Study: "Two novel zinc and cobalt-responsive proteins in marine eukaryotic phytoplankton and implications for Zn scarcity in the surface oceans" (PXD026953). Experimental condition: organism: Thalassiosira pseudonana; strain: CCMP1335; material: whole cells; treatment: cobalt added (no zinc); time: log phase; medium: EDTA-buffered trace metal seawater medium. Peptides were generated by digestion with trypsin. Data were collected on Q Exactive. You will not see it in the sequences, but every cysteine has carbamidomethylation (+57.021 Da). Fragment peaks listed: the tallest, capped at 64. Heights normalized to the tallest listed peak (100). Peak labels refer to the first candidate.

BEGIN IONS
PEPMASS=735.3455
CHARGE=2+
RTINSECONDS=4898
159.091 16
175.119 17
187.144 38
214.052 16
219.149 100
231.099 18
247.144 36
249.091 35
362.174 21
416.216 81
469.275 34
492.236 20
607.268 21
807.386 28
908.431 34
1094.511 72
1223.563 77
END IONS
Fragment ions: 175.119 y1 +R, 492.236 y4 +EST, 607.268 y5 +D, 807.386 y7 +SL, 908.431 y8 +T, 1094.511 y9 +W, 1223.563 y10 +E, 247.144 b2 +FV, 219.149 a2, 159.091 immonium W
Best match: FVEWTSLDESTR
Confidence in the match: confident
PTMs: none | Molecular formula: C65H96N16O23 | Calculated monoisotopic mass: 1468.6834 Da | Precursor mass error: -4.7 ppm | Bonds covered: 7 of 11 | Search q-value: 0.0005 | Neutral mass: 1468.676 Da | Order not shown by the fragments: F1-V2, S6-L7, E9-T11